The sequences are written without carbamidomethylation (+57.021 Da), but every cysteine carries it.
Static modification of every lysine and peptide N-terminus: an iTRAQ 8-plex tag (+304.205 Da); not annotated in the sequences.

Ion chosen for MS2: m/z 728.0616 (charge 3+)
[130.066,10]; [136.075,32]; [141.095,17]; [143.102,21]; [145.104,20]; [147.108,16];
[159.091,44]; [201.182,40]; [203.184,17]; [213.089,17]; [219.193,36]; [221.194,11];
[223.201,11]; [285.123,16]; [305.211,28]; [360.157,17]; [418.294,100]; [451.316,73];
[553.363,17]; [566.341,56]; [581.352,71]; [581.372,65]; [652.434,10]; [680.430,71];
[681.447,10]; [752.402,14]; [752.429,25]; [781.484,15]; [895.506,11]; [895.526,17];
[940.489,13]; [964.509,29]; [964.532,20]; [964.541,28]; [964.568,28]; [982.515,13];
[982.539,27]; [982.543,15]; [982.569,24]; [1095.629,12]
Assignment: LYVTNSLFSTWDK (prob. 90%)
Chemical formula: C88[13C]14H156N22[15N]2O28
Explained intensity: 56%
Bond coverage: 11 of 12
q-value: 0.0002
Neutral mass: 2181.163 Da
Fragment annotation: immonium Y 136.075 | immonium W 159.091 | cleaved tag 305.211 | b1 418.294 | y1 451.316 | a2 553.363 | y2 566.341 | b2 581.352 | a3 652.434 | b3 680.430 | y3 752.429 | b4 781.484 | b5 895.526 | y5 940.489 | b6-H2O 964.541 | b6 982.543 | b7 1095.629

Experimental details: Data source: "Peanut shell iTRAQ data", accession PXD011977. Organism of origin: Arachis hypogaea. Recorded for this sample: run type: fraction series; material: shell; extract: high-pH reversed-phase peptide fraction; itraq channels: mixed treatment conditions. Protein cleavage by trypsin. Acquired on TripleTOF 5600.